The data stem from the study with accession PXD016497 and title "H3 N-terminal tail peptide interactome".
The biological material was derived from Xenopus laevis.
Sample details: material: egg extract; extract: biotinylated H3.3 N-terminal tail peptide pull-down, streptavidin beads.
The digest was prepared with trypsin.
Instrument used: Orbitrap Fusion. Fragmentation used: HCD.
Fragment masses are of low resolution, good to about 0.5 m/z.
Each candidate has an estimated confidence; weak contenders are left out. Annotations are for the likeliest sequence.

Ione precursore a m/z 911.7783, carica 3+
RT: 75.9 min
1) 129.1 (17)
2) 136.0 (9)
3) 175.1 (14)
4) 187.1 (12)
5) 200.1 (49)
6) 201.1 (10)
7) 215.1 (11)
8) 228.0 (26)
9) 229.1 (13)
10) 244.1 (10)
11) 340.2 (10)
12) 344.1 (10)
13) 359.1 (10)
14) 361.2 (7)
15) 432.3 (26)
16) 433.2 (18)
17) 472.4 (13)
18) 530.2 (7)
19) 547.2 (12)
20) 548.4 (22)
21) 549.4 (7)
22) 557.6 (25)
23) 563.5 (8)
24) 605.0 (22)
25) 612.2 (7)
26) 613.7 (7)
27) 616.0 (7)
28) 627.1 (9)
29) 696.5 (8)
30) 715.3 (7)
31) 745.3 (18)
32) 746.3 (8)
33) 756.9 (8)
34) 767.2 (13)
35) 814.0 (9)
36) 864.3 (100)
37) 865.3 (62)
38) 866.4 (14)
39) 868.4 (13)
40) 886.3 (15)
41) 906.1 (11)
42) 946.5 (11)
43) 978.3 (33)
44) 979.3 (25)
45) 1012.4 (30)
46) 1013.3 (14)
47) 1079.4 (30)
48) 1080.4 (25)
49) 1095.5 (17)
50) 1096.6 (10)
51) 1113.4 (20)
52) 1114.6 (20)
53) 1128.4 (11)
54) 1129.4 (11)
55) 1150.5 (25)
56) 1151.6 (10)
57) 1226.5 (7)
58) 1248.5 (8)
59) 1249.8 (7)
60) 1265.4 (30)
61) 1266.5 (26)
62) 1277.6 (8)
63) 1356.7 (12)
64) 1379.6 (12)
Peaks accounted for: 175.1 (y1), 361.2 (y2), 432.3 (y3), 547.2 (y4), 767.2 (y6), 864.3 (y7), 978.3 (y8), 1079.4 (y9), 1150.5 (y10), 1265.4 (y11), 946.5 (y17²⁺), 228.0 (b2), 359.1 (b3), 745.3 (b6), 1113.4 (b10), 1226.5 (b11), 613.7 (b11²⁺), 344.1 (y2-NH3), 530.2 (y4-NH3), 1248.5 (y11-NH3), 1114.6 (y20-H2O²⁺), 1095.5 (b10-H2O), 200.1 (a2), 1012.4 (b9 or b19²⁺), 136.0 (immonium Y), 746.3 (b6+i), 865.3 (y7+i), 979.3 (y8+i), 1080.4 (y9+i), 1096.6 (b10-H2O+i), 1266.5 (y11+i)
Ranked matches:
#1 NIMEKEPAVTIEIDATNPGYDAWR (high)
Share of listed intensity explained: 64% | Backbone bonds with an ion: 16 of 23 | Species: Xenopus laevis | Neutral mass: 2732.313 Da